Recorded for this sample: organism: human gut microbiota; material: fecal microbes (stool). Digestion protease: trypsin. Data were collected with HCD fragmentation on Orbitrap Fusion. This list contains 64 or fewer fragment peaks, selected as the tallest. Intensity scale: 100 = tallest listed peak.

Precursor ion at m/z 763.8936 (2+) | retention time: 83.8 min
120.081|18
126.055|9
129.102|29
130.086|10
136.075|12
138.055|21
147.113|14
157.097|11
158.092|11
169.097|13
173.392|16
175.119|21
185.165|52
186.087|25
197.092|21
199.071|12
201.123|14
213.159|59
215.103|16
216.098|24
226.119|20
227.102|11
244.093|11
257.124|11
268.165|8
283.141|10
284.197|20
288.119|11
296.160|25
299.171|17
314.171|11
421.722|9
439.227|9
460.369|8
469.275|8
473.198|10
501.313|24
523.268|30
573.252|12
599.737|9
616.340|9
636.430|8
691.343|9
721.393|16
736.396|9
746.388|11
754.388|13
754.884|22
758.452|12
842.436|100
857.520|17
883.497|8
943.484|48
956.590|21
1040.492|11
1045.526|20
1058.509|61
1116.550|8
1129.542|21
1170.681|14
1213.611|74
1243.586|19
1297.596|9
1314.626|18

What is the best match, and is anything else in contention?
#1 VLANADTPEDALAAR, near certain, 99%

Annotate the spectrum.
y1: 175.119
y5: 501.313
y6: 616.340
y8: 842.436
y8^2+: 421.722
y9: 943.484
y10: 1058.509
y11: 1129.542
y12: 1243.586
y13: 1314.626
b2: 213.159
b3: 284.197
b5: 469.275
y1-NH3: 158.092
y10-H2O: 1040.492
y13-NH3: 1297.596
a2: 185.165
precursor-H2O^2+: 754.884
int. AN: 186.087
int. PE: 227.102
int. ANA: 257.124
int. ADT: 288.119
int. LAN: 299.171

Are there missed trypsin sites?
The peptide contains none.

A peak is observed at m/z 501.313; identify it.
At m/z 501.313: y5, corresponding to the last 5 residues (ALAAR), charge 1+.

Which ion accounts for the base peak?
For m/z 842.436, the assignment is y8: the last 8 residues (PEDALAAR), charge 1+.